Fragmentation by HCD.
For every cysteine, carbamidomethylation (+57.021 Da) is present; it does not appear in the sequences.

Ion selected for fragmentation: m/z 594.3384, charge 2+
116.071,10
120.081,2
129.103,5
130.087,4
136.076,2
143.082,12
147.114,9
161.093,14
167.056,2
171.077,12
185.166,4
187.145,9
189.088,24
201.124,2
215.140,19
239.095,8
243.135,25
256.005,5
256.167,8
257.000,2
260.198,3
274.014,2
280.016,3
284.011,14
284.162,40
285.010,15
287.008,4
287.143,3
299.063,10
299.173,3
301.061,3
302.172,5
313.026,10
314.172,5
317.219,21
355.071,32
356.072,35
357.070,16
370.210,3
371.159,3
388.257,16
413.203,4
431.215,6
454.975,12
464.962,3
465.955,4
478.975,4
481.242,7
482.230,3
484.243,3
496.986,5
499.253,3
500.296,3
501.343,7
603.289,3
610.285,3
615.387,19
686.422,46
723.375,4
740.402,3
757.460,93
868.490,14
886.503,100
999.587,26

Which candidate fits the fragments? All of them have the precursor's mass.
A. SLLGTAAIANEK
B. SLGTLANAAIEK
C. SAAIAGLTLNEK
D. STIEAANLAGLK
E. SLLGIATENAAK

D, sequence STIEAANLAGLK. The matched b and y ions number 2 for A, 2 for B, 1 for C, 14 for D and 2 for E.

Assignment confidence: 99%
Fragment ions:
129.10	y1-18
130.09	y1-17
143.08	int(AA)
147.11	y1
161.09	a2
171.08	b2-18
187.15	int(TI-28)
189.09	b2
215.14	int(TI)
243.14	int(IE)
260.20	y2
284.16	b3-18
299.17	int(ANL)
302.17	b3
314.17	int(IEA)
317.22	y3
370.21	int(AANL)
388.26	y4
413.20	b4-18
431.22	b4
484.24	b5-18
500.30	y10^2+
501.34	y5
615.39	y6
686.42	y7
757.46	y8
868.49	y9-18
886.50	y9
999.59	y10